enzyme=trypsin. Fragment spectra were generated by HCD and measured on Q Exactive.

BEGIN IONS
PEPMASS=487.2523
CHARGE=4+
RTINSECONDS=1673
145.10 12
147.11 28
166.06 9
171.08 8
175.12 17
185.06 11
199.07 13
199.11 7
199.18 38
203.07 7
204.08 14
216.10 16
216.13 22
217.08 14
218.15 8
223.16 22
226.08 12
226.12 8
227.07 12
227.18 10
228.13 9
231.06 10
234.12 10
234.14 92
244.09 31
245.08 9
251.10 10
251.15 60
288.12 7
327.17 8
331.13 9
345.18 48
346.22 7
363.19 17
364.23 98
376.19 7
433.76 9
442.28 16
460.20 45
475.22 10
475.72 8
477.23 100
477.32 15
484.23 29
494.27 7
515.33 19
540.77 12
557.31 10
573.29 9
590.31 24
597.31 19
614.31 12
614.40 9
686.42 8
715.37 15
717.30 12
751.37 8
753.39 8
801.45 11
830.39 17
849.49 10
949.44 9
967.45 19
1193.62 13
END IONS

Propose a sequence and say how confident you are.
#1 ILHLKDEQTDYLNESK: very high, 99%

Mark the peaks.
y1 147.11
internal-TD-18 199.07
a2 199.18
internal-NE-28 216.10
y2-18 216.13
internal-TD 217.08
internal-LH-28 223.16
internal-NE-18 226.08
internal-DE-18 227.07
b2 227.18
internal-LN 228.13
y2 234.14
internal-NE 244.09
internal-DE 245.08
internal-LH 251.15
internal-NES 331.13
y3-18 345.18
b3-18 346.22
y3 363.19
b3 364.23
y4-17 460.20
y4 477.23
b4 477.32
internal-HLKD 494.27
y5-17 573.29
y5 590.31
b10(2+) 597.31
b7 849.49
b10 1193.62

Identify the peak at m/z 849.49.
The signal at m/z 849.49 is annotated b7: the first 7 residues (ILHLKDE), charge 1+.

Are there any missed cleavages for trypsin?
1; cleavage was missed after K5.

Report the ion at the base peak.
Ion: y4. m/z: 477.23. Corresponds to the last 4 residues (NESK), charge 1+.